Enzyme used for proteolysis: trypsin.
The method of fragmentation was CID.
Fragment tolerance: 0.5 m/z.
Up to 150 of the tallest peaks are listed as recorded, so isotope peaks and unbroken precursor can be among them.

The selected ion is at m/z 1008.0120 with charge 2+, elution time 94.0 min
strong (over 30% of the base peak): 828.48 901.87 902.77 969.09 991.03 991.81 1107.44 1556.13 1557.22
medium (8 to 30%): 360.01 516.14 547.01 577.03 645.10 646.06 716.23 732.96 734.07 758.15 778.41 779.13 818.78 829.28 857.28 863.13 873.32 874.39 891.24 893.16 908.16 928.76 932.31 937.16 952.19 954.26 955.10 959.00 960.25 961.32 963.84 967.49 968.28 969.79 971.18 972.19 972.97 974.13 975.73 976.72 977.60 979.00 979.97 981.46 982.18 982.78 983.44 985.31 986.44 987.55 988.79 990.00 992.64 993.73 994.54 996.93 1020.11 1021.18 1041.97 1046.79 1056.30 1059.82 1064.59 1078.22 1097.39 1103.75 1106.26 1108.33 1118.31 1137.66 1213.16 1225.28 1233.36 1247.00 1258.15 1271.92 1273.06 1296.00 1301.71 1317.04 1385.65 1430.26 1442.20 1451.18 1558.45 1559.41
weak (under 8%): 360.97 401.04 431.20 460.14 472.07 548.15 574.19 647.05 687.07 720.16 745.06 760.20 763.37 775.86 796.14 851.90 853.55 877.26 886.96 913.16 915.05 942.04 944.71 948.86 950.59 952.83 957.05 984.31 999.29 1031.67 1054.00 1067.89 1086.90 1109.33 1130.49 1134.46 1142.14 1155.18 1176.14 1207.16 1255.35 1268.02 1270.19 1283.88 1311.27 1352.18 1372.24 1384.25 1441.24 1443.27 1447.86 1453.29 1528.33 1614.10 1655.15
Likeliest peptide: LVFVN[+0.9840]GGGYSFDLEDLLR, very low
Peak assignments: y4 (516.14) | y7 (873.32) | y9 (1107.44) | y14^2 (779.13) | y15^2 (828.48) | y16^2 (901.87) | b5 (574.19) | a4 (431.20) | y7 13C (874.39) | y9 13C (1108.33)